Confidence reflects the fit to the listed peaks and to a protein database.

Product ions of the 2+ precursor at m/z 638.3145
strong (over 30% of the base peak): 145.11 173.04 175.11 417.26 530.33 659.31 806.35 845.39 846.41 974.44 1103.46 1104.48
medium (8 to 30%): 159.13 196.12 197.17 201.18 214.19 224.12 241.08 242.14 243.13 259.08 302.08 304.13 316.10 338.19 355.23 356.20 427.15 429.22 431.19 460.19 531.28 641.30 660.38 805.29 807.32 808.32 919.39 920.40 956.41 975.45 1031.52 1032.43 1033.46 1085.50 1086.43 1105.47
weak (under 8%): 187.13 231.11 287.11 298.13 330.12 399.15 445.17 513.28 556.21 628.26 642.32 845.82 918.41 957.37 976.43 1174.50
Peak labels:
m/z 175.11: y1
m/z 304.13: y2
m/z 417.26: y3
m/z 530.33: y4
m/z 659.31: y5
m/z 330.12: y5++
m/z 845.39: y6
m/z 974.44: y7
m/z 1103.46: y8
m/z 1174.50: y9
m/z 173.04: b2
m/z 302.08: b3
m/z 431.19: b4
m/z 287.11: y2-NH3
m/z 399.15: y3-H2O
m/z 513.28: y4-NH3
m/z 641.30: y5-H2O
m/z 956.41: y7-H2O
m/z 1085.50: y8-H2O
m/z 145.11: a2
m/z 159.13: imm W
m/z 531.28: y4 M+1
m/z 660.38: y5 M+1
m/z 975.45: y7 M+1
m/z 1104.48: y8 M+1
Best match: TAEEWELIER
Reliability: almost certain, 99%
Molecular formula: C56H86N14O20
Theoretical neutral mass: 1274.6143 Da
Precursor error: +0.1 ppm
Backbone bonds with an ion: 9 of 9
Taxon: Trichodesmium erythraeum
Order taken from the database: none

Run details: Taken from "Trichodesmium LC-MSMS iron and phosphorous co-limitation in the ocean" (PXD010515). The sample originates from Trichodesmium erythraeum IMS101. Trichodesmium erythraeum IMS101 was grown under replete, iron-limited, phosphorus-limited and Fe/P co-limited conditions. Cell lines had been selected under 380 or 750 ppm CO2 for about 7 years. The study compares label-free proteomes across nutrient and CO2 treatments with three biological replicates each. The sample: strain: IMS101. Enzyme: trypsin. Instrument of acquisition: Orbitrap Fusion. Fragment tolerance: 0.5 m/z.